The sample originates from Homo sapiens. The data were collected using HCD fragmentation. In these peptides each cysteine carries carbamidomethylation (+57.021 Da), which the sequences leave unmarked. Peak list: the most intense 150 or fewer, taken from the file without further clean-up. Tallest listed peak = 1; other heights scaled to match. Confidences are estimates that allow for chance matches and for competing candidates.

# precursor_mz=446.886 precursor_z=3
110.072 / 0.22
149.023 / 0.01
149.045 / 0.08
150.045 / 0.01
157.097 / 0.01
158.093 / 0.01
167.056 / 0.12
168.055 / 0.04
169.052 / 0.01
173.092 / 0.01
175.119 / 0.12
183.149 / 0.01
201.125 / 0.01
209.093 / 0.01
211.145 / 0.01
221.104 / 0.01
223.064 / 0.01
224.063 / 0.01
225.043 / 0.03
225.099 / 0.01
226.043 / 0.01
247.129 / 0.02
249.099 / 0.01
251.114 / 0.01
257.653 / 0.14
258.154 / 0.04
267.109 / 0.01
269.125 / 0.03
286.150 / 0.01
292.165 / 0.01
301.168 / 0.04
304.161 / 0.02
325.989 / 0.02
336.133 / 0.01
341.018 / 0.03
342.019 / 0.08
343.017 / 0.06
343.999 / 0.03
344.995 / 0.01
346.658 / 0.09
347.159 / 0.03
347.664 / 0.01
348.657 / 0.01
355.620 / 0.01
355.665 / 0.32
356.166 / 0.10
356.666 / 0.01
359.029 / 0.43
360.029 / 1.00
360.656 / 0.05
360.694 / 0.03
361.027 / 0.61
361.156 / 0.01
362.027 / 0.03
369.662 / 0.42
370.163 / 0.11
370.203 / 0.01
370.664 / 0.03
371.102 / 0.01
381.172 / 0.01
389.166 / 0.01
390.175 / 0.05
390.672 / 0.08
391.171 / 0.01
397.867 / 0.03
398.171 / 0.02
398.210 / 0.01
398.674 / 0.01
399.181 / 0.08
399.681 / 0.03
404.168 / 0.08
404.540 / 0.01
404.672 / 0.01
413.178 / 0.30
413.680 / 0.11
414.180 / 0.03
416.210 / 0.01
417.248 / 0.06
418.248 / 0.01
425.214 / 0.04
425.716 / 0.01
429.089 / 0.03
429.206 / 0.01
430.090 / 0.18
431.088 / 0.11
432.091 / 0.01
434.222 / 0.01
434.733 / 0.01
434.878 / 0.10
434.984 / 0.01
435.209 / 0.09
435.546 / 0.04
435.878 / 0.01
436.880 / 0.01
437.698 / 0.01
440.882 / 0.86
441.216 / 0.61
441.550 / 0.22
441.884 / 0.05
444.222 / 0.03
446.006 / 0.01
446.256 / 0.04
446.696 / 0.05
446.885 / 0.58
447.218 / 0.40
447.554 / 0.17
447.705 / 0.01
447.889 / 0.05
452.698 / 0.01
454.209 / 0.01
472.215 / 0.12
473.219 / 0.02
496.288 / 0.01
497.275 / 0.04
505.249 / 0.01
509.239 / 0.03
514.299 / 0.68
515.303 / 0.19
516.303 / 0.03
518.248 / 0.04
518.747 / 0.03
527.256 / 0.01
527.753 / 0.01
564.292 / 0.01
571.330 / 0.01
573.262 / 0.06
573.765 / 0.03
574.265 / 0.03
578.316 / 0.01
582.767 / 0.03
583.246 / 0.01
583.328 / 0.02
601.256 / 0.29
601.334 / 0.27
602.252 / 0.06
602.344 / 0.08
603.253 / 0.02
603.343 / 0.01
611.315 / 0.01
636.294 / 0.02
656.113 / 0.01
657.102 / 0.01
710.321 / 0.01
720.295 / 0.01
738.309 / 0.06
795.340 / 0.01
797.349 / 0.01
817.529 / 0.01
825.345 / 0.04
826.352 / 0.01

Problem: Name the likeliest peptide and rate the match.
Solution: ERGEEHSPLER
Confidence: very strong

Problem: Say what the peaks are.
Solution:
440.882	p-H2O 3+
514.299	y4
441.216	p-H2O 3+ M+1
446.885	p 3+
369.662	b6 2+
447.218	p 3+ M+1
413.178	b7 2+
601.256	b5
601.334	y5
110.072	imm(H)
441.550	p-H2O 3+ M+2
515.303	y4 M+1
447.554	p 3+ M+2
257.653	y4 2+
175.119	y1
472.215	b4
370.163	b6 2+ M+1
413.680	b7 2+ M+1
404.168	b7-H2O 2+
417.248	y3
738.309	b6
573.262	a5
360.656	b6-H2O 2+
441.884	p-H2O 3+ M+3
447.889	p 3+ M+3
425.214	y7-H2O 2+
497.275	y4-NH3
258.154	y4 2+ M+1
301.168	y5 2+
518.248	b9 2+
825.345	b7
370.664	b6 2+ M+2
360.694	y6-H2O 2+
269.125	b2-NH3
516.303	y4 M+2
414.180	b7 2+ M+2
444.222	a4
509.239	b9-H2O 2+
582.767	b10 2+
518.747	b9 2+ M+1
574.265	a5 M+1
473.219	b4 M+1
304.161	y2
583.328	y5-H2O
211.145	int. PL
404.672	b7-H2O 2+ M+1
183.149	int. PL-CO
583.246	b5-H2O
826.352	b7 M+1
527.256	y9 2+
292.165	y5-H2O 2+
797.349	a7
434.222	y7 2+
454.209	b4-H2O
158.093	y1-NH3
361.156	b6-H2O 2+ M+1
496.288	y4-H2O
286.150	b2
225.099	int. HS
527.753	y9 2+ M+1
249.099	int. EH-H2O
418.248	y3 M+1
425.716	y7-H2O 2+ M+1
267.109	int. EH
710.321	a6
452.698	b8-H2O 2+

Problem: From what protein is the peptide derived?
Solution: Voltage-dependent L-type calcium channel subunit beta-3 (CACNB3, P54284), residues 387 to 397.

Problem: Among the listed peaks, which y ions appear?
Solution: y1, y2, y3, y4, y5, y7 and y9.

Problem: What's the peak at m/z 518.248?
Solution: m/z 518.248 corresponds to b9 2+, i.e. the first 9 residues (ERGEEHSPL), charge 2+.

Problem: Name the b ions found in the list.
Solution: b2, b4, b5, b6, b7, b9 and b10.